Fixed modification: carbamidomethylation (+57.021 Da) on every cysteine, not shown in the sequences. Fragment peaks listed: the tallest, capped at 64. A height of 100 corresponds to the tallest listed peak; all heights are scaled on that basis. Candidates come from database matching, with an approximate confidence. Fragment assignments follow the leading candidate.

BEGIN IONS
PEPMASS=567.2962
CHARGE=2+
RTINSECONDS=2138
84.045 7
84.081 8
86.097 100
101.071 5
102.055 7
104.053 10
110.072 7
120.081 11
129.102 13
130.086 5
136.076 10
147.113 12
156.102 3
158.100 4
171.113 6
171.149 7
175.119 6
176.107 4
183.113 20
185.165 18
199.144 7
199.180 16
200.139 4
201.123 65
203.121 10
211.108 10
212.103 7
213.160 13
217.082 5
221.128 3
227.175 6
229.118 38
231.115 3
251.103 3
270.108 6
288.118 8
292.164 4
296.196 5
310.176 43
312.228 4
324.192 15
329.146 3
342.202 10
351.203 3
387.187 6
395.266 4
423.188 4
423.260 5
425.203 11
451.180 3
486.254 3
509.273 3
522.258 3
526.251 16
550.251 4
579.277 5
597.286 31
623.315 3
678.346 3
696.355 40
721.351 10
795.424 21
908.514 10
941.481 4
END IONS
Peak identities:
* 84.08 = K-NH3 immonium
* 86.10 = L/I immonium
* 120.08 = F immonium
* 129.10 = y1-H2O
* 130.09 = y1-NH3
* 147.11 = y1
* 199.18 = a2
* 227.18 = b2
* 270.11 = int PN[+0.9840]G
* 351.20 = y3
* 509.27 = y5
* 721.35 = y7
Peptide call: LLADPN[+0.9840]GTFGK
Certainty: unlikely, 35%
Competing matches: other (likely, 65%)
Precursor neutral mass: 1132.578 Da

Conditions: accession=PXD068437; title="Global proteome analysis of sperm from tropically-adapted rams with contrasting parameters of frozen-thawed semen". The analysed material came from Ovis aries. Recorded for this sample: strain: hair sheep. Proteolytic enzyme: trypsin. The measurements were made on Q Exactive Plus.